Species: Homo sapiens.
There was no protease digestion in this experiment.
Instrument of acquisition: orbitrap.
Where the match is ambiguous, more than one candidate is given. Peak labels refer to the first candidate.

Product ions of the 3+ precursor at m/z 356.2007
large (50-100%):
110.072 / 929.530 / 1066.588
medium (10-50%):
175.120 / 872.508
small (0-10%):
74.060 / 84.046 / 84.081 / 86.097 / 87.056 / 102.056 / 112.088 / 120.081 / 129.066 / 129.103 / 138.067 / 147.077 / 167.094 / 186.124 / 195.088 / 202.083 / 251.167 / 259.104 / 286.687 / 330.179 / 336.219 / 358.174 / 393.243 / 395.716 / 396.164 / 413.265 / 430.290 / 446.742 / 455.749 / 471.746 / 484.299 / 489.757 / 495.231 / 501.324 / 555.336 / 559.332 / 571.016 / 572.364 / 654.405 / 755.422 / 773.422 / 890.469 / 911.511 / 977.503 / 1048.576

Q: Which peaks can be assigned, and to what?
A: 175.12 is y1+ +R, 430.29 is y3+ +VR, 501.32 is y4+ +A, 251.17 is y4++, 572.36 is y5+ +A, 286.69 is y5++, 336.22 is y6++ +V, 393.24 is y7++ +N, 872.51 is y8+ +S, 929.53 is y9+ +G, 195.09 is b2+ +HG, 396.16 is b4+ +SN, 495.23 is b5+ +V, 446.74 is b9++, 413.27 is y3-NH3+, 484.30 is y4-NH3+, 555.34 is y5-NH3+, 654.41 is y6-NH3+, 911.51 is y9-H2O+, 167.09 is a2+, 1066.59 is parent+, 202.08 is int. SN, 259.10 is int. GSN, 358.17 is int. GSNV, 87.06 is N immonium, 110.07 is H immonium, 112.09 is R-NH3 immonium

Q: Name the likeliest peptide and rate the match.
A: HGSNVAAVRR [99%]